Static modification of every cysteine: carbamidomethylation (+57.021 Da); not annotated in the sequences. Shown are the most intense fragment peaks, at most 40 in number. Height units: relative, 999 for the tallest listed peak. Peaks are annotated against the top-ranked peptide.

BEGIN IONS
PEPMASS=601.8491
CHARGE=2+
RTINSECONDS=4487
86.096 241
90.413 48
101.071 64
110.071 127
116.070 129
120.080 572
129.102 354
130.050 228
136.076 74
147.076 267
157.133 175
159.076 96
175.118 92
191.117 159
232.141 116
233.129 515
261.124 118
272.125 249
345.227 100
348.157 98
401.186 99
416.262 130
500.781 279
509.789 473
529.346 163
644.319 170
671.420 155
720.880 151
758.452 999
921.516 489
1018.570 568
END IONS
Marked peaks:
175.118,y1+
345.227,y3+
416.262,y4+
529.346,y5+
671.420,y7+
758.452,y8+
921.516,y9+
1018.570,y10+
509.789,y10++
500.781,y10-H2O++
157.133,a2+
159.076,internal-SA
233.129,internal-PY-CO
261.124,internal-PY
348.157,internal-PYS
86.096,immonium L/I
136.076,immonium Y
Top hit: ALPYSAALAGIR
Confidence in the match: very high, 99%
PTMs: none
Formula: C55H91N15O15
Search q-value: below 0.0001
Protein: Hydrolase, NUDIX family protein (TGME49_227450, S8GFM7)
Location: 971-982
Species: Toxoplasma gondii

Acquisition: The sample under study is from Toxoplasma gondii ME49. Sample conditions: strain: ME49; extract: in-gel tryptic digest. The enzyme used for digestion was trypsin. MS/MS acquired on Orbitrap Eclipse.